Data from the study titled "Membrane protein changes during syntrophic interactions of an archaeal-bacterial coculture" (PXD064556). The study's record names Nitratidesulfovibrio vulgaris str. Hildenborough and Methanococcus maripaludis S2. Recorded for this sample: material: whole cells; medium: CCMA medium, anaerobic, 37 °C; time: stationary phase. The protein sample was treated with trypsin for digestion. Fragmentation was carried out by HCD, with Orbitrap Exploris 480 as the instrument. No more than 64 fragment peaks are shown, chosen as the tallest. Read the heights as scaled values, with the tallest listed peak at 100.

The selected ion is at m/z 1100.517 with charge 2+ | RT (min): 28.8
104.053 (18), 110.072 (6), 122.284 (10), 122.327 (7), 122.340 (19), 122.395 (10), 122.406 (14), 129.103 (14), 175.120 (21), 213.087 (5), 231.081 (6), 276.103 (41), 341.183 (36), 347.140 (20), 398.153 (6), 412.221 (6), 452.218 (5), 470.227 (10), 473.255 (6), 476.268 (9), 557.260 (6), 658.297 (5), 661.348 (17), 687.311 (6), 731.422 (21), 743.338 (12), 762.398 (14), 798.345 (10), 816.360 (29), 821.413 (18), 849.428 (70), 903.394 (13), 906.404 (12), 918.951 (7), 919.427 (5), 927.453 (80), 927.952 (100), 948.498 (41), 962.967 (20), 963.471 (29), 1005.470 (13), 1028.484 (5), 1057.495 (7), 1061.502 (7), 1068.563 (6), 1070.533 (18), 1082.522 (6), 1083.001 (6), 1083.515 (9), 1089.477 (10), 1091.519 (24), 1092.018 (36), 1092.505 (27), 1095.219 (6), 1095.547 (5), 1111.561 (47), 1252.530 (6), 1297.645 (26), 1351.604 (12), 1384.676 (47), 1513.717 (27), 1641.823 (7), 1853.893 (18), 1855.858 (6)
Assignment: SGMAPDKESWYVSTGQGMLR (almost certain)
Molecular formula: C94H146N26O31S2 | Calculated monoisotopic mass: 2199.0089 Da | Matched intensity: 77% | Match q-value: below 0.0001 | From protein: ABC transporter, periplasmic substrate-binding protein (DVU_0745, Q72E34) | Species: Nitratidesulfovibrio vulgaris | Observed mass: 2199.019 Da | Order not fixed by the main ion series: S1-G2, P5-D6, G15-Q16, G17-L19
Explained peaks: 104.053 (imm M), 175.120 (y1), 213.087 (internal PD), 276.103 (b3), 341.183 (internal PDK), 347.140 (b4), 412.221 (internal APDK), 470.227 (internal PDKE), 476.268 (y4), 557.260 (internal PDKES), 661.348 (y6), 687.311 (b7), 743.338 (internal PDKESW), 762.398 (y7), 798.345 (b8-H2O), 816.360 (b8), 821.413 (y14++), 849.428 (y8), 903.394 (b9), 927.453 (y16++), 927.952 (y16++ M+1), 948.498 (y9), 962.967 (y17++), 963.471 (y17++ M+1), 1028.484 (y18++), 1089.477 (b10), 1091.519 (precursor-H2O++), 1092.018 (precursor-H2O++ M+1), 1111.561 (y10), 1252.530 (b11), 1297.645 (y11), 1351.604 (b12), 1384.676 (y12), 1513.717 (y13), 1641.823 (y14), 1853.893 (y16)